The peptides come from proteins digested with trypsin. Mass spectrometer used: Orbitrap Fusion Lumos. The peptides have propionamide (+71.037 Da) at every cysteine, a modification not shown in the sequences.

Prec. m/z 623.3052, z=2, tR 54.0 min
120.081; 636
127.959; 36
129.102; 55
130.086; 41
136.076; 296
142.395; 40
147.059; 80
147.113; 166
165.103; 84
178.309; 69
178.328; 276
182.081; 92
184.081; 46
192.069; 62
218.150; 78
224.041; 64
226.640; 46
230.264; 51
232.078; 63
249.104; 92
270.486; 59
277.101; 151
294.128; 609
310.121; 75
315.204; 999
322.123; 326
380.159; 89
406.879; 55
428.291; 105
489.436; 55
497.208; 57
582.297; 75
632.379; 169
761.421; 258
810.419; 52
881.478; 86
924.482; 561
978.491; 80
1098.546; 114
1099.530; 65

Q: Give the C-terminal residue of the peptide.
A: Lysine, written K.

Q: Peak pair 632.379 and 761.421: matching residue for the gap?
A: The observed gap, 129.042, agrees with the residue mass of glutamate (E), 129.043.

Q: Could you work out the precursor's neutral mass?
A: 1244.596 Da. Working: subtract the proton mass 1.00728 from the m/z, then multiply by 2.

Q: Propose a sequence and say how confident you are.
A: FCYEGFLPAK
Conf.: 99%

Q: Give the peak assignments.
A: {"immonium F": 120.081, "y1-18": 129.102, "y1-17": 130.086, "immonium Y": 136.076, "y1": 147.113, "y2": 218.150, "a2": 294.128, "y3": 315.204, "b2": 322.123, "y4": 428.291, "internal-YEGF": 497.208, "y6": 632.379, "y7": 761.421, "y8": 924.482}